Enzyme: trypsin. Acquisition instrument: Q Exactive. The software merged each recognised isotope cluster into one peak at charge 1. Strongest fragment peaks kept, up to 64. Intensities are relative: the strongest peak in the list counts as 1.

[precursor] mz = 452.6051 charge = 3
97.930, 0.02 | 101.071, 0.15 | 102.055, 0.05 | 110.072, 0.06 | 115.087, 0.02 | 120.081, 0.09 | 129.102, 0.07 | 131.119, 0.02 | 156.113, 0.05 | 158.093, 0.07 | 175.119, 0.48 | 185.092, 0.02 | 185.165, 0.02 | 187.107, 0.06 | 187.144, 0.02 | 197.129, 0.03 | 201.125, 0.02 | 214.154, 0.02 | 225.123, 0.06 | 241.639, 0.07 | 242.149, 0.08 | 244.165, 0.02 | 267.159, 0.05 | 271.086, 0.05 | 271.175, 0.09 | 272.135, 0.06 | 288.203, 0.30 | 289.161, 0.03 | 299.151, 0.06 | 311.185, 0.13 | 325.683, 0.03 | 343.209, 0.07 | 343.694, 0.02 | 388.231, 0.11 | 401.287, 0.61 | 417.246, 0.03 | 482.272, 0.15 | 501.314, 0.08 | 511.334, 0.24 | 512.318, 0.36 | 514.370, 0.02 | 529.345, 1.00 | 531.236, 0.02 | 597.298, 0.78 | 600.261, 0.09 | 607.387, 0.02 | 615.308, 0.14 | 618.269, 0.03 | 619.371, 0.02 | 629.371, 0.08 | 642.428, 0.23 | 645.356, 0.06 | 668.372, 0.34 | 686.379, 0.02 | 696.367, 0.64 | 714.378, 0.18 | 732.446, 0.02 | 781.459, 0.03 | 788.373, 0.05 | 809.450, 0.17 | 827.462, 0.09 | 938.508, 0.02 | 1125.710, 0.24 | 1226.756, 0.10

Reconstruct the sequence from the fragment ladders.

Precursor: m/z 452.6051; charge: 3+; neutral mass: 1354.793 Da.

Take water plus a proton (19.018) as the start and read the y series from the C-terminus:
y1 175.119: +156.101 = R
y2 288.203: +113.084 = L/I
y3 401.287: +113.084 = L/I
y4 529.345: +128.058 = Q
y5 642.428: +113.083 = L/I
y ion 1125.710: +483.282 = an open gap
y ion 1226.756: +101.046 = T
Remaining mass between the last y ion and MH+: 129.04 = E

Reading from the N-terminal end, the b series starts at a proton (1.007):
b ion 615.308: +614.301 = an open gap
b ion 714.378: +99.070 = V
b ion 827.462: +113.084 = L/I

b 615.308 plus y 1125.710 differs from the neutral mass plus two protons by 384.21 = an open gap

Together the steps give ET{384.21}VLQLLR, with each open stretch written as its mass. I and L are not distinguished.

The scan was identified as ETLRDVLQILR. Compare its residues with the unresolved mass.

The gap of 384.21 is LRD, calculated 384.212.
The whole peptide comes to 1354.793 Da, against 1354.793 measured.

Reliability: 99%
Fragment assignments: 101.071 -> imm(Q); 102.055 -> a1; 158.093 -> y1-NH3; 175.119 -> y1; 214.154 -> internal-LQ-CO; 241.639 -> b4-H2O(2+); 242.149 -> internal-LQ; 271.175 -> y2-NH3; 272.135 -> internal-RD; 288.203 -> y2; 299.151 -> b5-H2O(2+); 401.287 -> y3; 482.272 -> b4-H2O; 511.334 -> y4-H2O; 512.318 -> y4-NH3; 529.345 -> y4; 597.298 -> b5-H2O; 615.308 -> b5; 642.428 -> y5; 686.379 -> a6; 696.367 -> b6-H2O; 714.378 -> b6; 809.450 -> b7-H2O; 827.462 -> b7; 1125.710 -> y9; 1226.756 -> y10